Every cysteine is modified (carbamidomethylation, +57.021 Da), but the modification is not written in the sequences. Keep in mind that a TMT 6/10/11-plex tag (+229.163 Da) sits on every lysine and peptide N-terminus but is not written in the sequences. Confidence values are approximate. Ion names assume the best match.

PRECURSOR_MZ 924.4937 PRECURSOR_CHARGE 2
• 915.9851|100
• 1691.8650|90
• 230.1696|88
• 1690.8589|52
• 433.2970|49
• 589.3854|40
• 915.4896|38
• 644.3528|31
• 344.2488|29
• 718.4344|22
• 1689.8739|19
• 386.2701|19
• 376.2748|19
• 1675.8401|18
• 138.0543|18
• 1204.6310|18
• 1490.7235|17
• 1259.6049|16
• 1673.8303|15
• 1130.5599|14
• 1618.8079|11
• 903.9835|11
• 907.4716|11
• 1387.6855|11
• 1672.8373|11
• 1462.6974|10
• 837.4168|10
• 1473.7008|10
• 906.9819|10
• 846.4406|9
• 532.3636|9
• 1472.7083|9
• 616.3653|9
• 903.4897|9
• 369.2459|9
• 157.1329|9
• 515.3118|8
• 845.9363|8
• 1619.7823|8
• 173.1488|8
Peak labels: 230.1696 is intact tag, 376.2748 is y1+, 386.2701 is b1+, 433.2970 is y2+, 515.3118 is b2+, 532.3636 is y3+, 589.3854 is y4+, 616.3653 is a3+, 644.3528 is b3+, 718.4344 is y5+, 915.4896 is prec-H2O++, 915.9851 is prec-NH3++, 1130.5599 is b9+, 1204.6310 is y11+, 1259.6049 is b10+, 1472.7083 is b13+, 1473.7008 is b13+ iso1
Proposed sequence: REEGGVGSEEGVGK
Estimated confidence: 99%
Elemental formula: C71[13C]8H132N20[15N]2O28
Monoisotopic mass: 1846.9790 Da
Mass error: -3.4 ppm
Matched intensity: 55%
Bonds covered: 8 of 13
Peptide ends: one end was not made by the enzyme
Residues the ladder does not order: G4-E9

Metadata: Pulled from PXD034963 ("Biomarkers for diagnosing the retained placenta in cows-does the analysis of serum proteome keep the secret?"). Organism of origin: Bos taurus. The sample: material: serum; time: 12-24 h after calving; mixed groups: retained placenta and physiologic puerperium samples plus pooled internal standard. The enzyme used for digestion was trypsin. Run on Q Exactive.